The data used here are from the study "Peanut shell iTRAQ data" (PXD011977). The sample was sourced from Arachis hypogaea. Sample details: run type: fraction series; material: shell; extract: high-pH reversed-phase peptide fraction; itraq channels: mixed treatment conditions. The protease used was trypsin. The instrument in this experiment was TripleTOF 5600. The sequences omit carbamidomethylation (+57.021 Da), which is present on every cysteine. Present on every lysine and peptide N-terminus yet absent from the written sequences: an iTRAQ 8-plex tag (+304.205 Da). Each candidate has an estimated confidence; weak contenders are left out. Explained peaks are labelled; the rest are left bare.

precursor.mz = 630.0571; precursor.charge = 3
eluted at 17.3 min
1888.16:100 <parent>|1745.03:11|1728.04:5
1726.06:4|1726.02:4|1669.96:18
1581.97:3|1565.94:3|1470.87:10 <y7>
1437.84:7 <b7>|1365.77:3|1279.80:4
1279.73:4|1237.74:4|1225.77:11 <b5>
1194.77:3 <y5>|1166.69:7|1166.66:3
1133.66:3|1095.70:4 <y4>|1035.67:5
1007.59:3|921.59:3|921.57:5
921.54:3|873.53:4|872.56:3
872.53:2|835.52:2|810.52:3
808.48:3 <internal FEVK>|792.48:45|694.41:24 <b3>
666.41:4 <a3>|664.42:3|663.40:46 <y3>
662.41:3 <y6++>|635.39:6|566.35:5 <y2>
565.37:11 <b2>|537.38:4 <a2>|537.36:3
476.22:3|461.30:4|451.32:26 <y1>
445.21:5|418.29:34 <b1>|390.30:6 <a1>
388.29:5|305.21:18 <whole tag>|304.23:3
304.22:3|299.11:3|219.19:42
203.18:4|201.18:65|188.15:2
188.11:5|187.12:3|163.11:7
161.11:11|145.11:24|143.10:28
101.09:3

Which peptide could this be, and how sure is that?
LFEVKPDK
Probability correct: 99%

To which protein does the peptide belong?
Allergen Ara h 1, clone P17 (P43237), residues 406 to 413 (other genes whose proteins hold it: 7).

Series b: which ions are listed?
b1, b2, b3, b5 and b7.

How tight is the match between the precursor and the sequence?
The calculated m/z is 630.0605, so the error is -5.4 ppm.